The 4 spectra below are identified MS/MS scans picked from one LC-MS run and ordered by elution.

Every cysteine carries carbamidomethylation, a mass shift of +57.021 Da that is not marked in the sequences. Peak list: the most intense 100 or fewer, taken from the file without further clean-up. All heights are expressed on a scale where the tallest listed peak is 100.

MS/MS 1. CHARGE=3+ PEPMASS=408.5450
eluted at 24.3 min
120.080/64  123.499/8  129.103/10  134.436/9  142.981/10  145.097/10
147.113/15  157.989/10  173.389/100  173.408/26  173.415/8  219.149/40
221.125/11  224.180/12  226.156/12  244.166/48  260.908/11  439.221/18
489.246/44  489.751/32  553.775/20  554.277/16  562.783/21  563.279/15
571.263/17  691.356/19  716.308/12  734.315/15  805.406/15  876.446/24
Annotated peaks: 120.08 (imm. F); 129.10 (y1-H2O); 147.11 (y1); 219.15 (a2); 226.16 (y2-H2O); 244.17 (y2); 489.25 (y8^2); 489.75 (y8^2+i); 553.78 (y9-H2O^2); 554.28 (y9-H2O^2+i); 562.78 (y9^2); 563.28 (y9^2+i); 691.36 (y5); 805.41 (y6); 876.45 (y7)
Proposed sequence: VFTANHFYPK
Certainty: 99%

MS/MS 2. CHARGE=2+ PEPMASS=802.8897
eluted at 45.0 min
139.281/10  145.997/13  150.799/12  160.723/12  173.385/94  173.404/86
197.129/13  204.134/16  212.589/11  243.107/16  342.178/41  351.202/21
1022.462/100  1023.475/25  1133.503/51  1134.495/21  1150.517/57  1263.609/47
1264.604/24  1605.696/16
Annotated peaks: 204.13 (y2); 243.11 (internal NQ); 342.18 (b3); 351.20 (y3); 1022.46 (y9); 1133.50 (y10-NH3); 1150.52 (y10); 1263.61 (y11); 1264.60 (y11+i)
Proposed sequence: VNQLQGSYNSYFGK
Certainty: 90%

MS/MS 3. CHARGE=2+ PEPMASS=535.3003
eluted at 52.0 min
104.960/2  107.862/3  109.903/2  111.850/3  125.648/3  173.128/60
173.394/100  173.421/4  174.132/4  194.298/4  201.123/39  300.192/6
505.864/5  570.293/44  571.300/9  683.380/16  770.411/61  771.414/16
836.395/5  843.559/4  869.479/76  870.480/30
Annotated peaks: 173.13 (a2); 174.13 (a2+i); 201.12 (b2); 300.19 (b3); 570.29 (y4); 571.30 (y4+i); 683.38 (y5); 770.41 (y6); 771.41 (y6+i); 869.48 (y7); 870.48 (y7+i)
Proposed sequence: SLVSLPYYK
Certainty: 99%

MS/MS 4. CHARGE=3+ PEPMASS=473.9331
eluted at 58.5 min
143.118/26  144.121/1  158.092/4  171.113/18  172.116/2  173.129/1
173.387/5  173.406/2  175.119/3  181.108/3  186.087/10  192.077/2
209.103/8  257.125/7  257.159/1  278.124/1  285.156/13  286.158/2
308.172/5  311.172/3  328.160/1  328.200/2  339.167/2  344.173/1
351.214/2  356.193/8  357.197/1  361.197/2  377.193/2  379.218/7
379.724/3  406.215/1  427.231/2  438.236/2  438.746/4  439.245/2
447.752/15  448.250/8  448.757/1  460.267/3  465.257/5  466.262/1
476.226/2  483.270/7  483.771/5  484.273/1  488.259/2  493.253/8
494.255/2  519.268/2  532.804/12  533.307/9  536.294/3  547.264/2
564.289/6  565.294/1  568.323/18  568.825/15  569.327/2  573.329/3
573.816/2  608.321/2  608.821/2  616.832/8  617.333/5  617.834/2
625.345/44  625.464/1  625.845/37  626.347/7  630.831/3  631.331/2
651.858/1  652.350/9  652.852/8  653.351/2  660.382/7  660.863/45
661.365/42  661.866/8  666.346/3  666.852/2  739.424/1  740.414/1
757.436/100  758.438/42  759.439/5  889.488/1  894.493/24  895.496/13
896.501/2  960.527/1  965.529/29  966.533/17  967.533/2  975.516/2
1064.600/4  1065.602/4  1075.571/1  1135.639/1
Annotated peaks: 143.12 (a2); 144.12 (a2+i); 158.09 (y1-NH3); 171.11 (b2); 172.12 (b2+i); 175.12 (y1); 181.11 (internal AH-CO); 186.09 (internal AN); 209.10 (internal AH); 257.13 (internal ANA); 257.16 (a3); 285.16 (b3); 286.16 (internal VW); 308.17 (internal VAH); 328.20 (a4); 339.17 (b4-NH3); 344.17 (y2-NH3); 356.19 (b4); 357.20 (b4+i); 361.20 (y2); 379.22 (y6^2); 379.72 (y6^2+i); 438.24 (b5-NH3); 438.75 (y7-H2O^2); 439.25 (y7-H2O^2+i); 447.75 (y7^2); 448.25 (y7^2+i); 460.27 (y3); 483.27 (y8^2); 483.77 (y8^2+i); 484.27 (y8^2+2i); 532.80 (y9^2); 533.31 (y9^2+i); 568.32 (y10^2); 568.83 (y10^2+i); 569.33 (y10^2+2i); 616.83 (y11-NH3^2); 617.33 (y11-NH3^2+i); 617.83 (y11-NH3^2+2i); 625.35 (y11^2); 625.85 (y11^2+i); 626.35 (y11^2+2i); 651.86 (y12-H2O^2); 652.35 (y12-NH3^2); 652.85 (y12-NH3^2+i); 653.35 (y12-NH3^2+2i); 660.38 (y5); 660.86 (y12^2); 661.37 (y12^2+i); 661.87 (y12^2+2i); 739.42 (y6-H2O); 740.41 (y6-NH3); 757.44 (y6); 758.44 (y6+i); 759.44 (y6+2i); 894.49 (y7); 895.50 (y7+i); 896.50 (y7+2i); 960.53 (b10); 965.53 (y8); 966.53 (y8+i); 967.53 (y8+2i); 1064.60 (y9); 1065.60 (y9+i); 1135.64 (y10)
Proposed sequence: VANAVAHPSIVWR
Certainty: 99%

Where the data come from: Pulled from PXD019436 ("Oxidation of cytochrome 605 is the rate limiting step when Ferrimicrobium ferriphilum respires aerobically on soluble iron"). The biological material was derived from Ferrimicrobium acidiphilum DSM 19497. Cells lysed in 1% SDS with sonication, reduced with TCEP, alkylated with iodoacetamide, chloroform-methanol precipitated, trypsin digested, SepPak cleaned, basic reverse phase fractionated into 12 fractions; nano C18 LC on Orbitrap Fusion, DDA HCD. Conditions of this sample: run type: fraction series; strain: DSM 19497; material: cells; fraction: basic reverse phase fraction 12. Proteins were digested with trypsin. Instrument: Orbitrap Fusion; fragmentation: HCD.